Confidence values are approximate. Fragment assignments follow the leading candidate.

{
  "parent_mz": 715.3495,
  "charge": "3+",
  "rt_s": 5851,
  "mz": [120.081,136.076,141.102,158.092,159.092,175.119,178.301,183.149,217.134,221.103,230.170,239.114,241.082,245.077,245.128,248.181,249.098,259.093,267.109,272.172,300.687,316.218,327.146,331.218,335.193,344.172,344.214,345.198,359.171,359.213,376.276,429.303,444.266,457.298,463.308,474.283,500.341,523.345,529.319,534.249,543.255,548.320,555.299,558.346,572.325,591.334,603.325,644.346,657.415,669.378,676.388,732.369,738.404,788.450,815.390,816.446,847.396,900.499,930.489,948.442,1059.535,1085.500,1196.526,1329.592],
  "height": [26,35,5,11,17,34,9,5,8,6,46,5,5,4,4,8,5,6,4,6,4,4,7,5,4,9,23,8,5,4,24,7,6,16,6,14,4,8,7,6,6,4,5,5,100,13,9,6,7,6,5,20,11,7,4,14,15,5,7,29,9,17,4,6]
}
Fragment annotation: 572.325 (b3) | 230.170 (whole tag) | 175.119 (y1) | 948.442 (y7) | 120.081 (immonium F) | 344.214 (b1) | 732.369 (y5) | 1085.500 (y8) | 159.092 (immonium W) | 457.298 (b2) | 847.396 (y6) | 474.283 (y3) | 816.446 (b5) | 158.092 (y1-NH3) | 344.172 (y2-NH3) | 603.325 (y4) | 1059.535 (b7) | 217.134 (internal-PF-CO) | 930.489 (b6) | 788.450 (a5) | 429.303 (a2) | 669.378 (b4) | 221.103 (internal-HT-H2O) | 543.255 (y8^2) | 534.249 (y8-H2O^2) | 259.093 (internal-EE) | 555.299 (b3-NH3) | 241.082 (internal-EE-H2O) | 359.171 (internal-PFN) | 239.114 (internal-HT) | 249.098 (internal-EH-H2O) | 245.128 (internal-PF) | 316.218 (a1) | 267.109 (internal-EH) | 1196.526 (y9-H2O) | 245.077 (internal-DE)
ID: [+229.1629]-NLDPFNEHTDEELWR 99%
Formula: C92[13C]4H139N24[15N]O31 | Precursor error: +4.3 ppm | Share of listed intensity explained: 70% | Bonds covered: 13 of 14 | Protein's organism: Mus musculus

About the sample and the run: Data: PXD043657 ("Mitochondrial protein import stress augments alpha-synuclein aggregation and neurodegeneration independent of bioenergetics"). The material is from Mus musculus. Recorded for this sample: material: spinal cord, Triton X-100 insoluble fraction; extract: 0.5% Triton X-100 insoluble fraction. The peptides come from proteins digested with trypsin. Mass spectrometer: Orbitrap Fusion Lumos.